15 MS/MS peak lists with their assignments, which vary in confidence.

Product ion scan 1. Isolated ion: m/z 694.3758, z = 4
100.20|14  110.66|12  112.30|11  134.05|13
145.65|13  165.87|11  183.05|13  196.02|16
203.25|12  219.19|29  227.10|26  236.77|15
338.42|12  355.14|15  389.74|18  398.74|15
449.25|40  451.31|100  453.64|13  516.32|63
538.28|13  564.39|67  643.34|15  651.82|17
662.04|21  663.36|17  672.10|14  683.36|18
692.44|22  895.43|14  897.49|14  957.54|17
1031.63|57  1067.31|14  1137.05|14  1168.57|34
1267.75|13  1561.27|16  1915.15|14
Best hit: [+304.2054]-YQSLTDSSVLDTEPELQIK[+304.2054]
How sure: 90%
Molecular formula: C108[13C]14H200N28[15N]2O42 | Order not shown by the fragments: Y1-S3, L4-T5, D6-E13, P14-L16
Fragment assignments: 451.31 -> y1, 564.39 -> y2, 692.44 -> y3, 1031.63 -> y6, 516.32 -> y6++, 683.36 -> b3, 897.49 -> b5, 1168.57 -> b8-H2O, 227.10 -> EP internal

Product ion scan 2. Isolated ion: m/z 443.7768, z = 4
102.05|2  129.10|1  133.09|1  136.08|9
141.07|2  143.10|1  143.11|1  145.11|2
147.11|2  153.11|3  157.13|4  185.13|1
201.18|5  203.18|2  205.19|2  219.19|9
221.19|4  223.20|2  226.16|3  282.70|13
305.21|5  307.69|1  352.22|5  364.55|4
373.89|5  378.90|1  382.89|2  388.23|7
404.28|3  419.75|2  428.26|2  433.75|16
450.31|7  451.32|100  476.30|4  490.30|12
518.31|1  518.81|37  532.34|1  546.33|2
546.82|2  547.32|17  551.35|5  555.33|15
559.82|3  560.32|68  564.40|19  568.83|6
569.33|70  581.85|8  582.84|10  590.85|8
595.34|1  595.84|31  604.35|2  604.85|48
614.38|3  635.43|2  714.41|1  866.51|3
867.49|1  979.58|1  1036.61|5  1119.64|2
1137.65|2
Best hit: [+304.2054]-RLEYLGTALK[+304.2054]
How sure: 99%
Molecular formula: C67[13C]14H138N20[15N]2O21 | Order not shown by the fragments: R1-E3
Fragment assignments: 451.32 -> y1, 226.16 -> y1++, 564.40 -> y2, 282.70 -> y2++, 635.43 -> y3, 352.22 -> b3++, 866.51 -> b4, 433.75 -> b4++, 979.58 -> b5, 490.30 -> b5++, 1036.61 -> b6, 518.81 -> b6++, 1137.65 -> b7, 569.33 -> b7++, 604.85 -> b8++, 590.85 -> y8-H2O++, 1119.64 -> b7-H2O, 560.32 -> b7-H2O++, 595.84 -> b8-H2O++, 157.13 -> AL-CO internal, 185.13 -> AL internal, 102.05 -> imm. E, 136.08 -> imm. Y, 305.21 -> tag ion

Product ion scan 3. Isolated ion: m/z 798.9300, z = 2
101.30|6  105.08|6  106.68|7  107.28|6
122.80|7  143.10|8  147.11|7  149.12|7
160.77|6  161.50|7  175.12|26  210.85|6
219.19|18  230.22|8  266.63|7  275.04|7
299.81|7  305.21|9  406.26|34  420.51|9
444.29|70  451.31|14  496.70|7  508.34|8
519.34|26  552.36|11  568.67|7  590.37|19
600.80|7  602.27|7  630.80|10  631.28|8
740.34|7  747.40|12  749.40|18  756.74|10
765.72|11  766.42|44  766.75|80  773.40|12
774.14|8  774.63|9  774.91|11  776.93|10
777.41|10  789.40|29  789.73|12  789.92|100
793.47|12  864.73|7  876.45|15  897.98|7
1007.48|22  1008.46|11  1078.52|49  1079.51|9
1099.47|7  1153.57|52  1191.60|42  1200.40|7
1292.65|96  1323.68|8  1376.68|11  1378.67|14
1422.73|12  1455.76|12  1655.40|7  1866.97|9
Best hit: [+304.2054]-TIAMESTDGLVR
How sure: 99%
Molecular formula: C60[13C]7H117N18[15N]O23S | Order not shown by the fragments: S6-D8, G9-L10
Fragment assignments: 175.12 -> y1, 444.29 -> y4, 747.40 -> y7, 876.45 -> y8, 1007.48 -> y9, 1078.52 -> y10, 1191.60 -> y11, 406.26 -> b1, 519.34 -> b2, 590.37 -> b3, 1153.57 -> b8, 1323.68 -> b10, 1422.73 -> b11, 789.92 -> precursor-H2O++

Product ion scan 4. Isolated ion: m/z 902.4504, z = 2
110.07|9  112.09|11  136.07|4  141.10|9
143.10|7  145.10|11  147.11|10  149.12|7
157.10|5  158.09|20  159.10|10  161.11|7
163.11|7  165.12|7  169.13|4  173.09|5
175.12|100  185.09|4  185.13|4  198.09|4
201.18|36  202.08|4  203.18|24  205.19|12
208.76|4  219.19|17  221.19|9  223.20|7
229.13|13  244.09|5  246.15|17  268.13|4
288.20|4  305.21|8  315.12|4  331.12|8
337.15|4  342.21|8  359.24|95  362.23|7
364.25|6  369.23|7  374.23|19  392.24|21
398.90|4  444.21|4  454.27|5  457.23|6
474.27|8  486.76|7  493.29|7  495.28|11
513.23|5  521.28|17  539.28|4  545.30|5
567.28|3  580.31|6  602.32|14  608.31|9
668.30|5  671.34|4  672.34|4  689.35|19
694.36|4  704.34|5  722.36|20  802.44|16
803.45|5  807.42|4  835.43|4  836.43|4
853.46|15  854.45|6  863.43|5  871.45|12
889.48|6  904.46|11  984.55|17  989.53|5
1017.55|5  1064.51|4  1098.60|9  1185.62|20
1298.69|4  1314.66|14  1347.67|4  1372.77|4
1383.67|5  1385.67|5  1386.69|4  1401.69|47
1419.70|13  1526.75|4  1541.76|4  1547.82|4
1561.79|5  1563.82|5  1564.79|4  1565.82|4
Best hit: [+304.2054]-SESNLS[+79.9663]ISGADLAR
How sure: 90%
Molecular formula: C64[13C]7H123N21[15N]O30P | Order not shown by the fragments: L5-S6
Fragment assignments: 175.12 -> y1, 246.15 -> y2, 359.24 -> y3, 474.27 -> y4, 545.30 -> y5, 602.32 -> y6, 689.35 -> y7, 802.44 -> y8, 392.24 -> b1, 521.28 -> b2, 608.31 -> b3, 722.36 -> b4, 158.09 -> y1-NH3, 229.13 -> y2-NH3, 342.21 -> y3-NH3, 457.23 -> y4-NH3, 671.34 -> y7-H2O, 871.45 -> y9-H3PO4, 984.55 -> y10-H3PO4, 1064.51 -> y10-H2O, 1185.62 -> y12-H3PO4, 1314.66 -> y13-H3PO4, 904.46 -> b6-H3PO4, 1017.55 -> b7-H3PO4, 1347.67 -> b11-H3PO4, 364.25 -> a1, 493.29 -> a2, 580.31 -> a3, 694.36 -> a4, 853.46 -> precursor-H3PO4++, 185.13 -> LA internal, 202.08 -> SN internal, 331.12 -> ESN internal, 112.09 -> imm. R-NH3

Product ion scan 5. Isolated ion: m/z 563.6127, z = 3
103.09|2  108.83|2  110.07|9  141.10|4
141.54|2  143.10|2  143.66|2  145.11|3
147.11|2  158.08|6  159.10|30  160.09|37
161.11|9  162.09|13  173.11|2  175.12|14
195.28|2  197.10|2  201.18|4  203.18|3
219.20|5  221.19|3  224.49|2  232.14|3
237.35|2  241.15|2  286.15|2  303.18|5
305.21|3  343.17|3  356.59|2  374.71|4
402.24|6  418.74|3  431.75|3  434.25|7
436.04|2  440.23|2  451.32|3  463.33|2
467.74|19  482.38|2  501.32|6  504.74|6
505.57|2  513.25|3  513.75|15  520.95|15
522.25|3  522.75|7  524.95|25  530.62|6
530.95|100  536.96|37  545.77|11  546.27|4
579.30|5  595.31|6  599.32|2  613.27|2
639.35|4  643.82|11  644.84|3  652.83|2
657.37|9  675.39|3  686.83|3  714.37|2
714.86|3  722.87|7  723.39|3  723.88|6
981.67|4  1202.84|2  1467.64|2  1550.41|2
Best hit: [+304.2054]-ETGRADS[+79.9663]SVVAGR
How sure: 55%
Other candidates: [+304.2054]-ETGRADSS[+79.9663]VVAGR [45%]
Same sequence; the site is what is uncertain.
Fragment assignments for the leading candidate: 175.12 -> y1, 232.14 -> y2, 303.18 -> y3, 402.24 -> y4, 501.32 -> y5, 434.25 -> b1, 374.71 -> b4++, 467.74 -> b6++, 286.15 -> y3-NH3, 657.37 -> y7-H3PO4, 579.30 -> y12-H3PO4++, 545.77 -> b8-H3PO4++, 595.31 -> b9-H3PO4++, 644.84 -> b10-H3PO4++, 530.95 -> precursor-H3PO4+++

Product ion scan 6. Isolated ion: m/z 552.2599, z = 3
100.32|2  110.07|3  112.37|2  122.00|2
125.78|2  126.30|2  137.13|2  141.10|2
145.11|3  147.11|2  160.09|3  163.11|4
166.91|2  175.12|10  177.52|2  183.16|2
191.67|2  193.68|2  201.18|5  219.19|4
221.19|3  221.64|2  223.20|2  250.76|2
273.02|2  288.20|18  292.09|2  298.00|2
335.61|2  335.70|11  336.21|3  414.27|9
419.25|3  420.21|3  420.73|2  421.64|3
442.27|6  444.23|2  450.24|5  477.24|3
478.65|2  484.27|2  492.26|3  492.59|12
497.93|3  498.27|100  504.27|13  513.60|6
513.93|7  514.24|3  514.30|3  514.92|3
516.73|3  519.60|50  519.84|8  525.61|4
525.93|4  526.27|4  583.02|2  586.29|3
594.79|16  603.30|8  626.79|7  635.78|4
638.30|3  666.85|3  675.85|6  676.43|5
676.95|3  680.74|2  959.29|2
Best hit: [+304.2054]-HM[+15.9949]S[+79.9663]NDRPELR
How sure: 95%
Molecular formula: C57[13C]7H108N22[15N]O24PS | Order not shown by the fragments: M2-S3, N4-D5, P7-E8
Fragment assignments: 175.12 -> y1, 288.20 -> y2, 514.30 -> y4, 335.70 -> y5++, 450.24 -> y7++, 442.27 -> b1, 221.64 -> b1++, 414.27 -> a1, 519.60 -> precursor-H3PO4+++, 110.07 -> imm. H

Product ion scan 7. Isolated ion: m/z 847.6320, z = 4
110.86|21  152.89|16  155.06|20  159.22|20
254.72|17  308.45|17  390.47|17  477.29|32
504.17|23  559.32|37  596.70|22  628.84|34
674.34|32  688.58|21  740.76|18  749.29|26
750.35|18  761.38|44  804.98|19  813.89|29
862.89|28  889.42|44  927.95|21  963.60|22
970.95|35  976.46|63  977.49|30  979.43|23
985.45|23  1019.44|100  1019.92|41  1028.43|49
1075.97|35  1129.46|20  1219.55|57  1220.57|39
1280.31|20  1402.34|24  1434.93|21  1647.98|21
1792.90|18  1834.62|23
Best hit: [+304.2054]-SK[+304.2054]ETSDS[+79.9663]DGEEDSINESQSDAELAR
How sure: 60%
Other candidates: [+304.2054]-SK[+304.2054]ETS[+79.9663]DSDGEEDSINESQSDAELAR [15%]; [+304.2054]-SK[+304.2054]ET[+79.9663]SDSDGEEDSINESQSDAELAR [5%]
Same sequence; the site is what is uncertain.
Fragment assignments for the leading candidate: 559.32 -> y5, 674.34 -> y6, 761.38 -> y7, 889.42 -> y8, 976.46 -> y9, 1219.55 -> y11, 477.29 -> b3++, 628.84 -> b6++, 862.89 -> b10++, 1028.43 -> b13++, 813.89 -> b10-H3PO4++, 979.43 -> b13-H3PO4++, 1019.44 -> b13-H2O++, 1019.92 -> b13-NH3++, 1075.97 -> b14-H2O++

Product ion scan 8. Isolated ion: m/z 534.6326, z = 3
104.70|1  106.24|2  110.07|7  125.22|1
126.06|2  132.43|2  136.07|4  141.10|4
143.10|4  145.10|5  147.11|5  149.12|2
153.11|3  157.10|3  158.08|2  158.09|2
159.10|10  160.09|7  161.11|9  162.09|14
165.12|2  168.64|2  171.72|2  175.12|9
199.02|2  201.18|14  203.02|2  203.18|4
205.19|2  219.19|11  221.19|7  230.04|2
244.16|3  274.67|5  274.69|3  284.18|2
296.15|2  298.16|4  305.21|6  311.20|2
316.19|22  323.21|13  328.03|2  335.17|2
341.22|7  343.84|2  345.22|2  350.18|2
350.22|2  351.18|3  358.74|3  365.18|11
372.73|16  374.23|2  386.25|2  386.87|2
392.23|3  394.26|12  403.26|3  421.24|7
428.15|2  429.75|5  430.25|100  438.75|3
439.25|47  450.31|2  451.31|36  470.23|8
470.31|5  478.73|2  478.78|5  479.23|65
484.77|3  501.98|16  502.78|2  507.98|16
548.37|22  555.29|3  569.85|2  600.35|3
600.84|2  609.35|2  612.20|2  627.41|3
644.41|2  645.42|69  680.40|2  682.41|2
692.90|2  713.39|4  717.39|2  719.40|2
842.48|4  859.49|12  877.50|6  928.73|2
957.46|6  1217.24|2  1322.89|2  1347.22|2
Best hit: [+304.2054]-S[+79.9663]RTLDPPK[+304.2054]
How sure: 75%
Other candidates: [+304.2054]-SRT[+79.9663]LDPPK[+304.2054] [20%]
Same sequence; the site is what is uncertain.
Fragment assignments for the leading candidate: 451.31 -> y1, 548.37 -> y2, 645.42 -> y3, 323.21 -> y3++, 365.18 -> b3++, 957.46 -> b5, 479.23 -> b5++, 627.41 -> y3-H2O, 316.19 -> b3-H3PO4++, 372.73 -> b4-H3PO4++, 859.49 -> b5-H3PO4, 430.25 -> b5-H3PO4++, 470.23 -> b5-H2O++, 478.78 -> b6-H3PO4++, 501.98 -> precursor-H3PO4+++, 305.21 -> tag ion

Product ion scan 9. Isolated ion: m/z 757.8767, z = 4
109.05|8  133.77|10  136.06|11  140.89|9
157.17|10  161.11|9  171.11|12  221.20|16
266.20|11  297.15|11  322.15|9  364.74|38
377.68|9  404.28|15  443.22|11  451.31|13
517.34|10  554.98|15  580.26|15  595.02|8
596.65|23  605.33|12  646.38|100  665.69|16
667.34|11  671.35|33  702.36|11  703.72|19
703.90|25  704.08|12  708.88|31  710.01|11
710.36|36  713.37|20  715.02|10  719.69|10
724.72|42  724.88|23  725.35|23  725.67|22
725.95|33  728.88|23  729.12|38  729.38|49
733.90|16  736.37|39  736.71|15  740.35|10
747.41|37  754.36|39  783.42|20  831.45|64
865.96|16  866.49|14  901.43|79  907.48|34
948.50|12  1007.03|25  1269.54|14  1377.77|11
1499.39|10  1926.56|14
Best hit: [+304.2054]-M[+15.9949]TNSFPTTS[+79.9663]PASDPTTTANRVK[+304.2054]
How sure: 85%
Molecular formula: C111[13C]14H207N34[15N]2O46PS | Order not shown by the fragments: M1-N3, P6-S9, P10-A11, P14-V21
Fragment assignments: 451.31 -> y1, 646.38 -> y9++, 703.90 -> y10++, 747.41 -> y11++, 831.45 -> y13++, 710.01 -> y17+++, 667.34 -> b3, 754.36 -> b4, 901.43 -> b5, 865.96 -> y14-H3PO4++, 736.37 -> b4-H2O

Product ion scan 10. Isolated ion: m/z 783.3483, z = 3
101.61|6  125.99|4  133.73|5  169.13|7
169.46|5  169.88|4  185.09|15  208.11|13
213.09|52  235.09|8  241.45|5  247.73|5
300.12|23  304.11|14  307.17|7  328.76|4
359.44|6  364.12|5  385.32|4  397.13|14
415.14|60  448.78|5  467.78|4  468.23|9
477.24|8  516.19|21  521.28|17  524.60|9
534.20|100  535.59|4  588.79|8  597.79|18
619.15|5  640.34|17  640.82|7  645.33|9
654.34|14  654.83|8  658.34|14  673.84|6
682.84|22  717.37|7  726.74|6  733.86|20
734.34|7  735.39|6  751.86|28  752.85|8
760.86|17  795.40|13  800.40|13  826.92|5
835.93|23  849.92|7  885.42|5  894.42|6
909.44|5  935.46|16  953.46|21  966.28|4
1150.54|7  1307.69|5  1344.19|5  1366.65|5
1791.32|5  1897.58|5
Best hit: [+304.2054]-TDHHGTPSGIGSS[+79.9663]PVPDSDT
How sure: 65%
Other candidates: [+304.2054]-TDHHGTPSGIGS[+79.9663]SPVPDSDT [25%]; [+304.2054]-TDHHGTPS[+79.9663]GIGSSPVPDSDT [5%]
Same sequence; the site is what is uncertain.
Fragment assignments for the leading candidate: 235.09 -> y2, 534.20 -> y5, 521.28 -> b2, 658.34 -> b3, 795.40 -> b4, 953.46 -> b6, 477.24 -> b6++, 597.79 -> b9++, 1307.69 -> b10, 654.34 -> b10++, 682.84 -> b11++, 304.11 -> y3-H2O, 516.19 -> y5-H2O, 640.34 -> b3-H2O, 935.46 -> b6-H2O, 468.23 -> b6-H2O++, 588.79 -> b9-H2O++, 645.33 -> b10-H2O++, 673.84 -> b11-H2O++, 717.37 -> b12-H2O++, 760.86 -> b13-H3PO4++, 185.09 -> PS internal, 213.09 -> PD internal, 300.12 -> PDS internal, 415.14 -> PDSD internal

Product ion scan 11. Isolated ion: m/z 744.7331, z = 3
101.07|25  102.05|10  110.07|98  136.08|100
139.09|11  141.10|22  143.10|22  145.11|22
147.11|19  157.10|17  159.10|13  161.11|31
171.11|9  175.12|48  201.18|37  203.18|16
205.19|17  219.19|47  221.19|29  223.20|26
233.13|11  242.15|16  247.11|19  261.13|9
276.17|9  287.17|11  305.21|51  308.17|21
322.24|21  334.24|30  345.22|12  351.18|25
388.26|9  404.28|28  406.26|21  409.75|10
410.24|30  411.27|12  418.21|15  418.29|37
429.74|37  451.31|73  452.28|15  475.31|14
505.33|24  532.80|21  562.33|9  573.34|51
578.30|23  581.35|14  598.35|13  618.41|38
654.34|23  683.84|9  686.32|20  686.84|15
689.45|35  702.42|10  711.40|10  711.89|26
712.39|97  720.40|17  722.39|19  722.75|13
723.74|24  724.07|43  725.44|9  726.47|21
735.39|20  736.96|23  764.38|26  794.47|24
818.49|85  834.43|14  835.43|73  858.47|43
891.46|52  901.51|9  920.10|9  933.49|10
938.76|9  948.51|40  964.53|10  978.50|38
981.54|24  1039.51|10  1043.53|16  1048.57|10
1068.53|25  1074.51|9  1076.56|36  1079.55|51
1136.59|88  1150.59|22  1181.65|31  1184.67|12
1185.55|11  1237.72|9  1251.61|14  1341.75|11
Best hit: [+304.2054]-TVLAEYTATSGNFPTVTR
How sure: 99%
Molecular formula: C92[13C]7H158N25[15N]O32 | Order not shown by the fragments: G11-N12, P14-V16
Fragment assignments: 175.12 -> y1, 276.17 -> y2, 573.34 -> y5, 287.17 -> y5++, 720.40 -> y6, 891.46 -> y8, 978.50 -> y9, 1079.55 -> y10, 1150.59 -> y11, 1251.61 -> y12, 406.26 -> b1, 505.33 -> b2, 618.41 -> b3, 689.45 -> b4, 818.49 -> b5, 981.54 -> b6, 1341.75 -> b10, 102.05 -> imm. E, 136.08 -> imm. Y, 305.21 -> tag ion

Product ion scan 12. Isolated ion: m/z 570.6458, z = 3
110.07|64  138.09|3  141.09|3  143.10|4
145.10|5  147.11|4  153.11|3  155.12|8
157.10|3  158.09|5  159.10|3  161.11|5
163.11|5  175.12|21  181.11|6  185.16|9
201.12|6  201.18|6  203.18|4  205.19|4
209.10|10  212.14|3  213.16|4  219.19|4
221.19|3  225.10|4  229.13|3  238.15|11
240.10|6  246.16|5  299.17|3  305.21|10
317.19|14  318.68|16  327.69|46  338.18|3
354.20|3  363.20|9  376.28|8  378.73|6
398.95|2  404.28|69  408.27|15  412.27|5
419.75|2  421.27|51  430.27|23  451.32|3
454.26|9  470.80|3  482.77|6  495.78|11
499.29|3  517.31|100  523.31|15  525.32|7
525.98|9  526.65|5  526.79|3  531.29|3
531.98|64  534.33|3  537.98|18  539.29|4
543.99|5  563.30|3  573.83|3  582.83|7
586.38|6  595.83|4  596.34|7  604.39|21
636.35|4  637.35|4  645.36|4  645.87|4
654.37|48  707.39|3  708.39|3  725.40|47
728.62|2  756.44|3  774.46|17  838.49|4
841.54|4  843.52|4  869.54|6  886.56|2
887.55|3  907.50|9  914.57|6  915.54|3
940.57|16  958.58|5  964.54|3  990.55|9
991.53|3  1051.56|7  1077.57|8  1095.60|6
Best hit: [+304.2054]-VISTS[+79.9663]IAHSLAAR
How sure: 98%
Molecular formula: C64[13C]7H125N21[15N]O24P | Order not shown by the fragments: I2-S3, T4-S5
Fragment assignments: 175.12 -> y1, 246.16 -> y2, 317.19 -> y3, 159.10 -> y3++, 430.27 -> y4, 517.31 -> y5, 654.37 -> y6, 327.69 -> y6++, 725.40 -> y7, 363.20 -> y7++, 838.49 -> y8, 419.75 -> y8++, 404.28 -> b1, 604.39 -> b3, 158.09 -> y1-NH3, 229.13 -> y2-NH3, 499.29 -> y5-H2O, 636.35 -> y6-H2O, 318.68 -> y6-H2O++, 707.39 -> y7-H2O, 354.20 -> y7-H2O++, 907.50 -> y9-H3PO4, 454.26 -> y9-H3PO4++, 1095.60 -> y11-H3PO4, 586.38 -> b3-H2O, 774.46 -> b5-H3PO4, 887.55 -> b6-H3PO4, 958.58 -> b7-H3PO4, 376.28 -> a1, 537.98 -> precursor-H3PO4+++, 181.11 -> AH-CO internal, 201.12 -> IS internal, 209.10 -> AH internal, 225.10 -> HS internal, 338.18 -> HSL internal, 110.07 -> imm. H, 305.21 -> tag ion

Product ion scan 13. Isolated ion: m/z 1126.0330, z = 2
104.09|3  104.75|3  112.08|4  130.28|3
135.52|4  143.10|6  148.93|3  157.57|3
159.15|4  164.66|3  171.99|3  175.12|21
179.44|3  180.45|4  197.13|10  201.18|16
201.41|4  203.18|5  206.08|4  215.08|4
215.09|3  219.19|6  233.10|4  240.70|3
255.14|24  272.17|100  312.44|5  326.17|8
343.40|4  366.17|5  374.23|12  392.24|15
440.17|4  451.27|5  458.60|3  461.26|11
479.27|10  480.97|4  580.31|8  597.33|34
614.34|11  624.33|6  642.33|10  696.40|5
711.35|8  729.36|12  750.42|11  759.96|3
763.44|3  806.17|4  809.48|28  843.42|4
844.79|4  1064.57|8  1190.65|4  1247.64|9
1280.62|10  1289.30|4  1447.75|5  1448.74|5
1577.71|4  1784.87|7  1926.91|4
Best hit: [+304.2054]-SSYSLGGS[+79.9663]GM[+15.9949]DLVPVEPR
How sure: 80%
Other candidates: [+304.2054]-SSYS[+79.9663]LGGSGM[+15.9949]DLVPVEPR [20%]
Same sequence; the site is what is uncertain.
Fragment assignments for the leading candidate: 175.12 -> y1, 272.17 -> y2, 597.33 -> y5, 696.40 -> y6, 809.48 -> y7, 392.24 -> b1, 479.27 -> b2, 642.33 -> b3, 729.36 -> b4, 255.14 -> y2-NH3, 580.31 -> y5-NH3, 1064.57 -> y10-CH4SO, 461.26 -> b2-H2O, 624.33 -> b3-H2O, 711.35 -> b4-H2O, 614.34 -> a3, 197.13 -> VP internal, 326.17 -> PVE internal, 112.08 -> imm. R-NH3

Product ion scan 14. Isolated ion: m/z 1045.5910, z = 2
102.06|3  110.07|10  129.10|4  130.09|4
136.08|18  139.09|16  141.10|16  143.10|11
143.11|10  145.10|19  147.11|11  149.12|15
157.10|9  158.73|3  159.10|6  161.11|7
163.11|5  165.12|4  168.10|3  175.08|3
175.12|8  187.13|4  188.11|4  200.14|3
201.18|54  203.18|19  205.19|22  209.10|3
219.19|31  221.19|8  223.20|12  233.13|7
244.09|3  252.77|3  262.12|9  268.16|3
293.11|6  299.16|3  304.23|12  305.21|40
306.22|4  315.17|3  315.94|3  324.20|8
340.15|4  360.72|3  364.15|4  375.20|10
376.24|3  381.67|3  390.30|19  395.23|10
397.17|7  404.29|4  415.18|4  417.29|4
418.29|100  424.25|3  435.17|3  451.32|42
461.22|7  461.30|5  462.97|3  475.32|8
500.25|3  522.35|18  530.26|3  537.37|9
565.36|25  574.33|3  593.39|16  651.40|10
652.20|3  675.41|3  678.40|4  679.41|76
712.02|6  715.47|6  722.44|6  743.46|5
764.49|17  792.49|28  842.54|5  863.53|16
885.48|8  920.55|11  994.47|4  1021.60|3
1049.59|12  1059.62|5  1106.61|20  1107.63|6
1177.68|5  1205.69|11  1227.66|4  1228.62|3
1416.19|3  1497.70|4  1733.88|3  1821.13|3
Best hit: [+304.2054]-LFNIAGEGVYEAAK[+304.2054]
How sure: 99%
Molecular formula: C82[13C]14H152N22[15N]2O27 | Order not shown by the fragments: none
Fragment assignments: 451.32 -> y1, 522.35 -> y2, 593.39 -> y3, 722.44 -> y4, 885.48 -> y5, 1227.66 -> y9, 418.29 -> b1, 565.36 -> b2, 679.41 -> b3, 792.49 -> b4, 863.53 -> b5, 920.55 -> b6, 1049.59 -> b7, 1106.61 -> b8, 1205.69 -> b9, 390.30 -> a1, 537.37 -> a2, 651.40 -> a3, 764.49 -> a4, 1177.68 -> a9, 129.10 -> GV-CO internal, 157.10 -> GV internal, 244.09 -> GEG internal, 262.12 -> FN internal, 293.11 -> YE internal, 375.20 -> FNI internal, 102.06 -> imm. E, 136.08 -> imm. Y

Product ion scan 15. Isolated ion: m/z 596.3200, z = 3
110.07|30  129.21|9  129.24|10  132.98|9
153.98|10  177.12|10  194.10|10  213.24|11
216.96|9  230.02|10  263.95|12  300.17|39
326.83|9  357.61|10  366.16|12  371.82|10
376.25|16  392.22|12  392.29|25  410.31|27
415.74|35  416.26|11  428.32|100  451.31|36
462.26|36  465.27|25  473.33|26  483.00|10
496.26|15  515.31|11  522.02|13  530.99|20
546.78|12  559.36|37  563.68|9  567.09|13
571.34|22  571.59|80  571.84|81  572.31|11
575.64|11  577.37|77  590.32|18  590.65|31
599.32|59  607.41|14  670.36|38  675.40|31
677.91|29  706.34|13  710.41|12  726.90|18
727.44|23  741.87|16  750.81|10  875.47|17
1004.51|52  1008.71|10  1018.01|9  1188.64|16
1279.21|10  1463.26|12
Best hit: [+304.2054]-ALGVDDELAHSSLR
How sure: 90%
Molecular formula: C69[13C]7H127N22[15N]O26 | Order not shown by the fragments: L2-D6, S11-R14
Fragment assignments: 462.26 -> y4, 599.32 -> y5, 300.17 -> y5++, 670.36 -> y6, 392.22 -> y7++, 376.25 -> b1, 875.47 -> b6, 1004.51 -> b7, 1188.64 -> b9, 590.32 -> precursor-H2O+++, 110.07 -> imm. H, 590.65 -> precursor-H2O+++ isotope

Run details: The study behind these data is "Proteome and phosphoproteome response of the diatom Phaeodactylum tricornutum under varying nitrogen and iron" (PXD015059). The sample was prepared from Phaeodactylum tricornutum. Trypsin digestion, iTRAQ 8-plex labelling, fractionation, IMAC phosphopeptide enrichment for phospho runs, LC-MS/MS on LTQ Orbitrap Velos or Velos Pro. Digestion was done with trypsin. Note that the instrument was LTQ Orbitrap Velos.